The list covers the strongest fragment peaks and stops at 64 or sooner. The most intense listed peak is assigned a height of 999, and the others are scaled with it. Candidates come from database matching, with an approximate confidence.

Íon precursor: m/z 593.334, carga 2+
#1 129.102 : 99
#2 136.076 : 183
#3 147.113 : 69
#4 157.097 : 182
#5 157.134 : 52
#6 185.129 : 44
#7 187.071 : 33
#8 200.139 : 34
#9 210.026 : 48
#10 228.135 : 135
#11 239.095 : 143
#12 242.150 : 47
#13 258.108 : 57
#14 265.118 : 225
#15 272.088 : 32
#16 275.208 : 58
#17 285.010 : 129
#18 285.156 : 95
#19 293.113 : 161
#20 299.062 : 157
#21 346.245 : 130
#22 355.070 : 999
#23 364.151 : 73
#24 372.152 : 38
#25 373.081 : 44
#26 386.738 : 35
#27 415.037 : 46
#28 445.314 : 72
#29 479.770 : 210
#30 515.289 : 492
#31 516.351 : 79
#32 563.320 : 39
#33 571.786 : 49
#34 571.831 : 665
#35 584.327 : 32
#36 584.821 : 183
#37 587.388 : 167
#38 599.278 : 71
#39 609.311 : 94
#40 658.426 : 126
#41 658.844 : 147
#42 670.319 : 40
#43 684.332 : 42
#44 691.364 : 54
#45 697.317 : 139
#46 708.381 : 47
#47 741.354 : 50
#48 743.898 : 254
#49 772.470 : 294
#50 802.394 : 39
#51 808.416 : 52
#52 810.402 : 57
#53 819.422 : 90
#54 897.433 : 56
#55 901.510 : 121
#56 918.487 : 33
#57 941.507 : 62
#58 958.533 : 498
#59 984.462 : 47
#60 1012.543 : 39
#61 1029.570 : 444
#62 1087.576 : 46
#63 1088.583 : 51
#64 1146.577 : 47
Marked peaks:
147.113: y1 +K
275.208: y2 +K
346.245: y3 +A
445.314: y4 +V
516.351: y5 +A
587.388: y6 +A
658.426: y7 +A
772.470: y8 +N
386.738: y8^2
901.510: y9 +E
958.533: y10 +G
479.770: y10^2
1029.570: y11 +A
515.289: y11^2
157.097: b1 +(carb)-L
228.135: b2 +A
285.156: b3 +G
599.278: b6 +ENA
670.319: b7 +A
741.354: b8 +A
941.507: y10-17
1012.543: y11-17
129.102: a1
200.139: a2
584.327: precursor-18^2
584.821: precursor-17^2
187.071: GE internal
242.150: AAV internal
258.108: AGE internal
372.152: AGEN internal
Proposed peptide: (carb)-LAGENAAAVAKK
Match probability: 80%
Neutral mass: 1184.653 Da

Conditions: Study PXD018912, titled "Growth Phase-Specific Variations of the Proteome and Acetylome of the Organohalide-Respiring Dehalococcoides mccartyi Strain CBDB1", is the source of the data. The analysed material came from Dehalococcoides mccartyi CBDB1. Conditions of this sample: strain: CBDB1; material: cells; medium: carbonate-buffered synthetic medium with acetate, hydrogen and 1,2,3-trichlorobenzene. The proteins underwent trypsin digestion.